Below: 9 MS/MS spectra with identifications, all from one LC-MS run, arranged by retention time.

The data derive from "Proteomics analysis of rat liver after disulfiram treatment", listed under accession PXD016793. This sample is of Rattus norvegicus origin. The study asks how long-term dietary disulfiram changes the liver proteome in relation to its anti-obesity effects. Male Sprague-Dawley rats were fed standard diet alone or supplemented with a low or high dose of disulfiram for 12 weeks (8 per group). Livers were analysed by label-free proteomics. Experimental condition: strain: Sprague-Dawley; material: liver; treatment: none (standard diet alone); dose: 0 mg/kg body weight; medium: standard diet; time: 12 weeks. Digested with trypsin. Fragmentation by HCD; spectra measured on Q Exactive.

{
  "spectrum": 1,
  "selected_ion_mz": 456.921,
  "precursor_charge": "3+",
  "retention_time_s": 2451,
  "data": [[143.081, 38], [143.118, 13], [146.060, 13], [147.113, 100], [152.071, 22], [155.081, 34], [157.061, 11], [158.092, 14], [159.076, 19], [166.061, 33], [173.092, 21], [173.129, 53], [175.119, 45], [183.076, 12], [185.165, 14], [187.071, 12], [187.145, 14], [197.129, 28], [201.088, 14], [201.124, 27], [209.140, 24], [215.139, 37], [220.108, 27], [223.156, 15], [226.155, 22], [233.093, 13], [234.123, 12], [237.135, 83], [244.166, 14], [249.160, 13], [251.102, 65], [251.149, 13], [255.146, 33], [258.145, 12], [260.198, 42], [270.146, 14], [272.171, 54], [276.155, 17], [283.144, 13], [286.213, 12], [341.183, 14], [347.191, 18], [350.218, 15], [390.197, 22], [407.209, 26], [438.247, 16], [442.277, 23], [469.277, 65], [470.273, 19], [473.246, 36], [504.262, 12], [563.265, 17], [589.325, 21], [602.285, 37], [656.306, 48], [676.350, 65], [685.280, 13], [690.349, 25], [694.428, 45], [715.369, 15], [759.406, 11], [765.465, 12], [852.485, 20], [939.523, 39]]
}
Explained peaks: 147.113 y1 +K, 469.277 y5, 694.428 y7 +PK, 765.465 y8 +A, 852.485 y9 +S, 939.523 y10 +S, 470.273 y10++, 143.081 b2 +AA, 258.145 y3-NH3
Proposed sequence: AASSISSAPKPPAGK (0.99)
Modified residues: none | Theoretical neutral mass: 1367.7409 Da | Share of listed intensity explained: 21% | Species: Rattus norvegicus

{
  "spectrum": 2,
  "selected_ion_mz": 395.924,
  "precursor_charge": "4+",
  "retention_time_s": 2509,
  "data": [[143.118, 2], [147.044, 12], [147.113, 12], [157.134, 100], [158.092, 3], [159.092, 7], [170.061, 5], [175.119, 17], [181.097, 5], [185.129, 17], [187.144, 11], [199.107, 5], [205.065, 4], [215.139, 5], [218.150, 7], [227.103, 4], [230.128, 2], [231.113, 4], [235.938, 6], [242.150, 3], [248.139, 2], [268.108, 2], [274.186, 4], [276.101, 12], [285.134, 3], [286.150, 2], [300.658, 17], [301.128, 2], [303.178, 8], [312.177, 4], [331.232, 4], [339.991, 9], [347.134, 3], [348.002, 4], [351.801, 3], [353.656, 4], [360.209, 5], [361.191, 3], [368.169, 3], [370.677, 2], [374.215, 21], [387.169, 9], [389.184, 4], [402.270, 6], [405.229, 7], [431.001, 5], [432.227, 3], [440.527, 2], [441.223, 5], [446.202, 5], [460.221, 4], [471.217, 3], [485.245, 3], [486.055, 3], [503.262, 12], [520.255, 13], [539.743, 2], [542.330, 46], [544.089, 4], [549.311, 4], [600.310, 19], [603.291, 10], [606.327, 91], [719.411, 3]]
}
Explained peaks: 175.119 y1 +R, 274.186 y2 +V, 405.229 y3 +M, 520.255 y4 +D, 158.092 y1-NH3, 603.291 y5-CH4SO
Proposed sequence: YQFHSNHM(ox)DMVR (0.90)
Modified residues: oxidation on M8 | Theoretical neutral mass: 1579.6660 Da | Share of listed intensity explained: 9% | Species: Rattus norvegicus

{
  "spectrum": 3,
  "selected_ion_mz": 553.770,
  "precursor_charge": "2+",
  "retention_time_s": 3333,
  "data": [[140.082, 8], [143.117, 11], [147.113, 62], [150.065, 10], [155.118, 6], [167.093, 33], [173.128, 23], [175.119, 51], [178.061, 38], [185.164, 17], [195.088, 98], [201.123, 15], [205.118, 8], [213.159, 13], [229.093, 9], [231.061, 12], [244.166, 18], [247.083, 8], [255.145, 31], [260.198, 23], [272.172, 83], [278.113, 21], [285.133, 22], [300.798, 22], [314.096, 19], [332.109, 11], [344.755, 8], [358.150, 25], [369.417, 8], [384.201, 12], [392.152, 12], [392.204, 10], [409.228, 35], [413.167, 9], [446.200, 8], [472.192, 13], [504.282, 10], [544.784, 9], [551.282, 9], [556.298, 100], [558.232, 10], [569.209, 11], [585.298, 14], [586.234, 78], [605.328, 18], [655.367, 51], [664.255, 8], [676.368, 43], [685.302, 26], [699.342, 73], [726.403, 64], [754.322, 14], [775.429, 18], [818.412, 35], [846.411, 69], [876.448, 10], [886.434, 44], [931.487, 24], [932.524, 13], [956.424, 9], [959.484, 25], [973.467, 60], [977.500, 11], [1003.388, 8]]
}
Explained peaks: 175.119 y1 +R, 504.282 y4 +LSE, 605.328 y5 +T, 676.368 y6 +A, 775.429 y7 +V, 231.061 b2 +DD, 332.109 b3 +T, 314.096 b3-H2O, 413.167 b4-H2O
Proposed sequence: DDTVATLSER (0.90)
Modified residues: none | Theoretical neutral mass: 1105.5251 Da | Share of listed intensity explained: 11% | Species: Rattus norvegicus
Probable second peptide in the scan: GHYNNVSC(cam)AVFHPR/3 at m/z 553.26, with 195.088 b2, 272.172 y2, 358.150 b3, 409.228 y3, 472.192 b4, 556.298 y4, 586.234 b5, 655.367 y5, 685.302 b6, 726.403 y6, 886.434 y7, 973.467 y8

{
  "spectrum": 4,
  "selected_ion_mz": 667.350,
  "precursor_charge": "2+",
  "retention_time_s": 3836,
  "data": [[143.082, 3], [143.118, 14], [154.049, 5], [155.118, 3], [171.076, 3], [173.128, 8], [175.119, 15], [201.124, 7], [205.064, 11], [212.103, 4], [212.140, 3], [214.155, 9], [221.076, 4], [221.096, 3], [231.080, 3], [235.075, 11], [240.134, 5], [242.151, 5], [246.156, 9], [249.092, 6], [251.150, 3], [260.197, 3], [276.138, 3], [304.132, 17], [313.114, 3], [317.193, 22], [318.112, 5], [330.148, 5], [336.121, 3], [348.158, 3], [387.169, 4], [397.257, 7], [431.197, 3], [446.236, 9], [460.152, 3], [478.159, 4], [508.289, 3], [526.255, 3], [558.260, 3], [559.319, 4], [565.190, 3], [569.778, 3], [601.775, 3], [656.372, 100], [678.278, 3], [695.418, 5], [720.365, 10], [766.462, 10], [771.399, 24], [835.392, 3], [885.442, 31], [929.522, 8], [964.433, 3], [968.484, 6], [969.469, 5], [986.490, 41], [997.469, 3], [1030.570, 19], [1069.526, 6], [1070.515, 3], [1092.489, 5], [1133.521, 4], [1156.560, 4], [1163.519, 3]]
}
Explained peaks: 260.197 y2 +LK, 397.257 y3 +H, 695.418 y6 +AQV, 766.462 y7 +A, 929.522 y8 +Y, 1030.570 y9 +T, 205.064 b2 +M(ox)G, 304.132 b3 +V, 240.134 b3-CH4SO, 387.169 b4-H2O, 276.138 a3
Proposed sequence: M(ox)GVTYAAQVHLK (0.99)
Modified residues: oxidation on M1 | Theoretical neutral mass: 1332.6860 Da | Share of listed intensity explained: 17% | Species: Rattus norvegicus
Probable second peptide in the scan: LSM(ox)TNDPLEAAR/2 at m/z 667.32, with 175.119 y1, 201.124 b2, 246.156 y2, 317.193 y3, 348.158 b3, 446.236 y4, 559.319 y5, 656.372 y6, 678.278 b6, 771.399 y7, 885.442 y8, 986.490 y9, 1133.521 y10

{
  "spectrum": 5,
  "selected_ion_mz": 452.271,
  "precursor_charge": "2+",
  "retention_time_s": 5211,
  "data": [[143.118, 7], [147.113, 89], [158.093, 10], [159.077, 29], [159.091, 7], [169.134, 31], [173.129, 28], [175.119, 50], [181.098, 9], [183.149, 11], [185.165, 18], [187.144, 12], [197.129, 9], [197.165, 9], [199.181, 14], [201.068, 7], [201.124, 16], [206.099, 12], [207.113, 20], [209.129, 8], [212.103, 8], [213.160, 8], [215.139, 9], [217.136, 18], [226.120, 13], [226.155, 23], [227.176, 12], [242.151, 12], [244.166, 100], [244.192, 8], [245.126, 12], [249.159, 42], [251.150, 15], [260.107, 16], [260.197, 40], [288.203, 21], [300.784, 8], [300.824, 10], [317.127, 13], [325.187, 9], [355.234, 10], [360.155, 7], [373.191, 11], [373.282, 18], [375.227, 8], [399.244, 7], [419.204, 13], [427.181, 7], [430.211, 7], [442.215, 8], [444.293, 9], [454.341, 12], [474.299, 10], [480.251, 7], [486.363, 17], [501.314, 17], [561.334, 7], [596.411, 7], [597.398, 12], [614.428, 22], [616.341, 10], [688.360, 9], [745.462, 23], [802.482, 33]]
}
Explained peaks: 147.113 y1 +K, 260.197 y2 +L, 373.282 y3 +L, 486.363 y4 +I, 614.428 y5 +Q, 745.462 y6 +M, 802.482 y7 +G, 159.077 b2 +TG, 597.398 y5-NH3, 317.127 int. GMQ, 355.234 int. QIL, 373.191 int. MQI, 430.211 int. GMQI
Proposed sequence: TGMQILLK (0.99)
Modified residues: none | Theoretical neutral mass: 902.5259 Da | Share of listed intensity explained: 30%
Probable second peptide in the scan: KVLIIGGGDGGVLR/3 at m/z 451.94, with 175.119 y1, 288.203 y2, 444.293 y4, 454.341 b4, 501.314 y5, 616.341 y6

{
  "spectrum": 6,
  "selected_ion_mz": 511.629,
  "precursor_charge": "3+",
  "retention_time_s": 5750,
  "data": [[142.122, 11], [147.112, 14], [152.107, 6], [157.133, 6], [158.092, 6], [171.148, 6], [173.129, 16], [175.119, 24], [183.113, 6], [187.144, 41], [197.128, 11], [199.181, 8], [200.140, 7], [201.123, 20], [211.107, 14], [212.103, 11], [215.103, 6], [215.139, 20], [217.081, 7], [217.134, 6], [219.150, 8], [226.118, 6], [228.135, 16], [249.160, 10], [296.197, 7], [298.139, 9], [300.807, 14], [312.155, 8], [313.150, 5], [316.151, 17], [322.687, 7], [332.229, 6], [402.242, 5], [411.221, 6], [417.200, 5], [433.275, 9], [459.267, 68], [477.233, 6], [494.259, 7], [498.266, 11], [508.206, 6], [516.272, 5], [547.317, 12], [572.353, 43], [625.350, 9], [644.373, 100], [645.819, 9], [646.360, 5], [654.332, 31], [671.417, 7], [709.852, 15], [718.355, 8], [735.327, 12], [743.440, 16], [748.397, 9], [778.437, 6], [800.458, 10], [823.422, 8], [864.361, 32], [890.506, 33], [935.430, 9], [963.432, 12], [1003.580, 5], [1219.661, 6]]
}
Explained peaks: 147.112 y1 +K, 332.229 y3 +GK, 433.275 y4 +T, 547.317 y5 +N, 644.373 y6 +P, 322.687 y6++, 743.440 y7 +V, 890.506 y8 +F, 1003.580 y9 +I, 1219.661 y11 +DT, 215.139 b2 +LT, 197.128 b2-H2O, 296.197 b3-H2O, 411.221 b4-H2O, 625.350 b6-H2O, 187.144 a2, 298.139 int. TVD-H2O, 313.150 int. PNT, 316.151 int. TVD, 417.200 int. TVDT, 477.233 int. DTIF, 498.266 int. PNTGK
Proposed sequence: LTVDTIFVPNTGKK (0.99)
Modified residues: none | Theoretical neutral mass: 1531.8610 Da | Share of listed intensity explained: 40% | Species: Rattus norvegicus

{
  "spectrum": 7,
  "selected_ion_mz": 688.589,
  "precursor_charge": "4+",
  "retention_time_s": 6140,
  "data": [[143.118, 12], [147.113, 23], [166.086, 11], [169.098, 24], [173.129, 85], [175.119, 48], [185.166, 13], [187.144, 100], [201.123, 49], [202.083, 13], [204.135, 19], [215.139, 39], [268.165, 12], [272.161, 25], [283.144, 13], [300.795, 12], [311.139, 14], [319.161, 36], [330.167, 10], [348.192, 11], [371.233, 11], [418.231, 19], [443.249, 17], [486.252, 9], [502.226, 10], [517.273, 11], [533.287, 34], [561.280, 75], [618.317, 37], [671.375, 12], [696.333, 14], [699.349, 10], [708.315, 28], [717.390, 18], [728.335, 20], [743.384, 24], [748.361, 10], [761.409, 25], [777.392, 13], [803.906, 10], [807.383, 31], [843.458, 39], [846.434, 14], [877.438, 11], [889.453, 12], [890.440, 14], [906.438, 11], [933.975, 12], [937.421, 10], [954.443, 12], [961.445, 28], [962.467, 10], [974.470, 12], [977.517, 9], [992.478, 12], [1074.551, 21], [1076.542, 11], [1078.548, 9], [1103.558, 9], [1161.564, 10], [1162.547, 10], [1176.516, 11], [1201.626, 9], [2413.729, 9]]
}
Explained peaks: 175.119 y1 +R, 561.280 y5, 708.315 y6 +M(ox), 807.383 y7 +V, 906.438 y8 +V, 1074.551 y10 +PA, 1161.564 y11 +S, 215.139 b2 +TI, 743.384 y7-CH4SO, 699.349 b6-H2O, 187.144 a2, 268.165 int. PAV
Proposed sequence: TITSQWKEEDATLSSPAVVM(ox)PTMGR (0.90)
Modified residues: oxidation on M20 | Theoretical neutral mass: 2750.3255 Da | Share of listed intensity explained: 31% | Species: Rattus norvegicus

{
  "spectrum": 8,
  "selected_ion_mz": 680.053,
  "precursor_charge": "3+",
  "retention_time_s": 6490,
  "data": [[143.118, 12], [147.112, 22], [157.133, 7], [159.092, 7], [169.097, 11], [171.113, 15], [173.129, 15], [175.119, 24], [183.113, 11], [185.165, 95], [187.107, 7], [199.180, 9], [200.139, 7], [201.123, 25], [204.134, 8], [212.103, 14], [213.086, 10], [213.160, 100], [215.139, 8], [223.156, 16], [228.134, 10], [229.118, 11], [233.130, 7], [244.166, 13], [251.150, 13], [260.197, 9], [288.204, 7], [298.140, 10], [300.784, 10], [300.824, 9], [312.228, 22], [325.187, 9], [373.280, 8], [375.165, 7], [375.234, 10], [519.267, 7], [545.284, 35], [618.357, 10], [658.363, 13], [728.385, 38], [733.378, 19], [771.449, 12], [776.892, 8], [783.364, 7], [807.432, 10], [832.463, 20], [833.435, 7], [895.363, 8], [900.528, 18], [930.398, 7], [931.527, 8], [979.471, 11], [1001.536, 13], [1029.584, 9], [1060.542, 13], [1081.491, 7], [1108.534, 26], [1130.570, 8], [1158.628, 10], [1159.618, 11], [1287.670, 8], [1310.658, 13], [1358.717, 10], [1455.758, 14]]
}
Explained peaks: 147.112 y1 +K, 260.197 y2 +I, 373.280 y3 +L, 1029.584 y10, 1158.628 y11 +E, 1287.670 y12 +E, 1358.717 y13 +A, 1455.758 y14 +P, 728.385 y14++, 807.432 y16++ +GT, 213.160 b2 +VI, 312.228 b3 +V, 833.435 b17++, 185.165 a2, 298.140 int. PAE
Proposed sequence: VIVLGTPAEEEGGGKIDLIK (0.99)
Modified residues: none | Theoretical neutral mass: 2037.1358 Da | Share of listed intensity explained: 39% | Species: Rattus norvegicus

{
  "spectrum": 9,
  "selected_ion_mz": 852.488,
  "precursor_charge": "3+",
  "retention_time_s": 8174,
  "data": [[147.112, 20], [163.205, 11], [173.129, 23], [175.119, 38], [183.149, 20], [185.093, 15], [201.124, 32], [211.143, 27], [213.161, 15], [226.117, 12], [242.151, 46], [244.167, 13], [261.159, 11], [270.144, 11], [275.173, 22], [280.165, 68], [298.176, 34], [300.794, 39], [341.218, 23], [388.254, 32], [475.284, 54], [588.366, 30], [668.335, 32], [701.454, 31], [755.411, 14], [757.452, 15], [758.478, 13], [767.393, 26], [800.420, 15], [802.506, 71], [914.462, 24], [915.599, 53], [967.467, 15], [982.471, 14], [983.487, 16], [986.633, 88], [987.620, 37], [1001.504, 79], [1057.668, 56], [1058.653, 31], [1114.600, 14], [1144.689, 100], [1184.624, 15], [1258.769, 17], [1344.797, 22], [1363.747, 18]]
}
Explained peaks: 147.112 y1 +K, 275.173 y3 +GA, 388.254 y4 +L, 475.284 y5 +S, 588.366 y6 +L, 701.454 y7 +I, 802.506 y8 +T, 915.599 y9 +L, 986.633 y10 +A, 1057.668 y11 +A, 1144.689 y12 +S, 1344.797 y14 +SI, 668.335 b6, 767.393 b7 +V, 914.462 b8 +F, 1001.504 b9 +S, 201.124 y2-NH3, 983.487 b9-H2O, 183.149 int. PL-CO, 185.093 int. SP, 211.143 int. PL, 242.151 int. LGA, 280.165 int. SPL-H2O, 298.176 int. SPL
Proposed sequence: NPDKNVVFSPLSISAALTILSLGAK (0.99)
Modified residues: none | Theoretical neutral mass: 2554.4370 Da | Share of listed intensity explained: 71% | Species: Rattus norvegicus